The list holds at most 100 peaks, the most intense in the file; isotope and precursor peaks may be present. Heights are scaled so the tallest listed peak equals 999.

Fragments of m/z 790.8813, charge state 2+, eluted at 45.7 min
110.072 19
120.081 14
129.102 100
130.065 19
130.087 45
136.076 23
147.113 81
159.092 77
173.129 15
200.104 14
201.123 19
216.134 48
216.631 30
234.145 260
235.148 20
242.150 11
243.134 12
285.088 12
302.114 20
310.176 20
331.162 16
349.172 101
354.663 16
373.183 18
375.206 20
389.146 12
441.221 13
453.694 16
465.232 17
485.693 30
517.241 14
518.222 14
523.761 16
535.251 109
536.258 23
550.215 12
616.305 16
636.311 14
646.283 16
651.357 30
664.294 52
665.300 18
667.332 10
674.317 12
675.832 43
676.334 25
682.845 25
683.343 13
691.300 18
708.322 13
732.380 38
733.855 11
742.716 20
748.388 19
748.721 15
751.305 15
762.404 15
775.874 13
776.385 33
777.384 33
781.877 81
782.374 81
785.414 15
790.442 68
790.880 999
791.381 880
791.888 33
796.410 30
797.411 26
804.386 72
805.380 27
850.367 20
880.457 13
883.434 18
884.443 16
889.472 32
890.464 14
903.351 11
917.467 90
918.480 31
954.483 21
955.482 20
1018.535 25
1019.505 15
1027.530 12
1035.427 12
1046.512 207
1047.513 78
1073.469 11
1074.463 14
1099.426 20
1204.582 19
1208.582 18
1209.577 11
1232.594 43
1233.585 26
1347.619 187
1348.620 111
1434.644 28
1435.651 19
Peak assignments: 147.113: y1 +K; 234.145: y2 +S; 349.172: y3 +D; 535.251: y4 +W; 664.294: y5 +E; 777.384: y6 +L; 890.464: y7 +L; 1208.582: y11; 682.845: y12++ +R; 373.183: b3 +SER; 691.300: b7; 804.386: b8 +L; 917.467: b9 +L; 1046.512: b10 +E; 523.761: b10++; 1232.594: b11 +W; 1347.619: b12 +D; 674.317: b12++; 1434.644: b13 +S; 129.102: y1-H2O; 130.087: y1-NH3; 216.134: y2-H2O; 331.162: y3-H2O; 517.241: y4-H2O; 518.222: y4-NH3; 646.283: y5-H2O; 776.385: a8; 889.472: a9; 781.877: parent-H2O++; 790.880: parent++; 243.134: internal LE; 302.114: internal WD; 389.146: internal WDS; 159.092: imm. W; 235.148: y2 iso1; 536.258: y4 iso1; 665.300: y5 iso1; 683.343: y12++ iso1; 782.374: parent-H2O++ iso1; 791.381: parent++ iso1; 791.888: parent++ iso2; 1047.513: b10 iso1; 1209.577: y11 iso1; 1348.620: b12 iso1; 1435.651: b13 iso1
Sequence: SERSSSGLLEWDSK
ID confidence: 0.99
PTMs: none
Calculated monoisotopic mass: 1579.7478 Da
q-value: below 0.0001
Organism: Mus musculus
Measured neutral mass: 1579.748 Da
Residues the ladder does not order: S1-E2, S4-G7
Apparently also in the isolation window: RNGHNEM(ox)DEPM(ox)FTQPLMYK/3 at m/z 790.68, with 310.176: y2; 465.232: b4; 651.357: y5; 708.322: b6; 880.457: y7; 1027.530: y8; 1099.426: b9

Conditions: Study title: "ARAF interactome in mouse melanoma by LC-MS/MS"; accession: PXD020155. The sample was sourced from Mus musculus. Sample conditions: strain: NRAS-mutated mouse melanoma cells; material: cultured melanoma cells; medium: HAM F-12 with 10% fetal bovine serum; extract: anti-ARAF immunoprecipitation, on-bead tryptic digest. Proteins were cut into peptides with trypsin. The instrument was Q Exactive HF-X, and the fragmentation method was HCD.